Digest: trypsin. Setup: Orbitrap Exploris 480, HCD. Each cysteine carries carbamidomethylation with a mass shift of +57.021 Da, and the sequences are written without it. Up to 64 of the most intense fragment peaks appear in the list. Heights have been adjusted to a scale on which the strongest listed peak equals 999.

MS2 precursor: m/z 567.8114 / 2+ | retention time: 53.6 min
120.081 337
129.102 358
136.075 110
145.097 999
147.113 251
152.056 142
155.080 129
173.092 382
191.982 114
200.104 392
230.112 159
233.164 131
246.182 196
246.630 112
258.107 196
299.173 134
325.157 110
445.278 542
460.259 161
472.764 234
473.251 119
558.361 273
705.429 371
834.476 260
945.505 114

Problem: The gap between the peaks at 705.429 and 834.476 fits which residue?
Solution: The gap amounts to 129.047; the matching residue is glutamate (E) at residue mass 129.043.

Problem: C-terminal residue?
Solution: Lysine, K.

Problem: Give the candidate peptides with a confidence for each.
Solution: TAQEFIAQVK
Certainty: secure, 99%

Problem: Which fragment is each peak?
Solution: y1 147.113; y2 246.182; y4 445.278; y5 558.361; y6 705.429; y7 834.476; b2 173.092; y1-H2O 129.102; y8-NH3 945.505; y8-H2O 2+ 472.764; y8-NH3 2+ 473.251; b2-H2O 155.080; a2 145.097; int. AQ 200.104; int. QE-CO 230.112; int. QE 258.107; int. AQV 299.173; int. FIAQ 460.259; Imm-F 120.081